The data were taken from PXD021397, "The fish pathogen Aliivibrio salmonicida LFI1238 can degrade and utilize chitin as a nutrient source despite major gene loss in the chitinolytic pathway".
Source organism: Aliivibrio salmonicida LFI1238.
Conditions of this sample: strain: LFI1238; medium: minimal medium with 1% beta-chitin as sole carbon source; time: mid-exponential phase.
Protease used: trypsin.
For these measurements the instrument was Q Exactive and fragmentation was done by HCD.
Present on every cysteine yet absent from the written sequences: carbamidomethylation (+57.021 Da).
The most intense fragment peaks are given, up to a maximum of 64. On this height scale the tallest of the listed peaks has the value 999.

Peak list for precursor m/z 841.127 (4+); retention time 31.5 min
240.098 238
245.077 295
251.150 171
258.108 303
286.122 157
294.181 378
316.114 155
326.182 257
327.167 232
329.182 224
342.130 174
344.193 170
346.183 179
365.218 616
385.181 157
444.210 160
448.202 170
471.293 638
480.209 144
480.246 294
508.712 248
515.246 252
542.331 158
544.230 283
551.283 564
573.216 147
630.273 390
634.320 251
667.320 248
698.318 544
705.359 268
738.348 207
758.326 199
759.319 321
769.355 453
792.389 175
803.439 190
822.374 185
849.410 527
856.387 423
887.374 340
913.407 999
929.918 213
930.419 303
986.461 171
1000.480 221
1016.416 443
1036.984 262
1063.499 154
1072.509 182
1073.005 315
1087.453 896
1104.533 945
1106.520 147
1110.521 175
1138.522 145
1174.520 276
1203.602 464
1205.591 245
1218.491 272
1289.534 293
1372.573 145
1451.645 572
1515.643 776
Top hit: AKDEADEQEAMATLNTKPEDGGFGSAM[+15.9949]ADAFK 99%
Modified residues: oxidation on M27
Calculated monoisotopic mass: 3360.4762 Da
Taxon: Aliivibrio salmonicida
Neutral mass: 3360.479 Da
Order not fixed by the main ion series: A1-E4, N15-T16, P18-E19, G21-F23, F31-K32
Marked peaks:
240.098 internal EQ-H2O
245.077 internal DE
258.108 internal EQ
294.181 y2
316.114 internal DEA
326.182 internal NTK-H2O
329.182 internal TLN
342.130 internal PED
344.193 internal NTK
365.218 y3
385.181 y7²⁺
444.210 b4
448.202 y9-H2O²⁺
480.246 y4
508.712 b9²⁺
515.246 b5
544.230 b10²⁺
551.283 y5
630.273 b6
634.320 y6-CH4SO
698.318 y6
705.359 y7-CH4SO
758.326 y15²⁺
759.319 b7
769.355 y7
792.389 y8-CH4SO
822.374 y16²⁺
849.410 y9-CH4SO
856.387 y8
887.374 b8
913.407 y9
929.918 y18²⁺
930.419 y18²⁺ M+1
986.461 y19²⁺
1016.416 b9
1036.984 b19²⁺
1063.499 y21-H2O²⁺
1072.509 y21²⁺
1073.005 y21²⁺ M+1
1087.453 b10
1110.521 y12-CH4SO
1174.520 y12
1218.491 b11
1289.534 b12
1372.573 b13-H2O
1451.645 y15-CH4SO
1515.643 y15
Apparently also in the isolation window: GYSTAVGDEGGFAPNLK [z=2] - y4 471.293, b5 480.209, y5 542.331, y8 803.439, y11 1104.533, y12 1203.602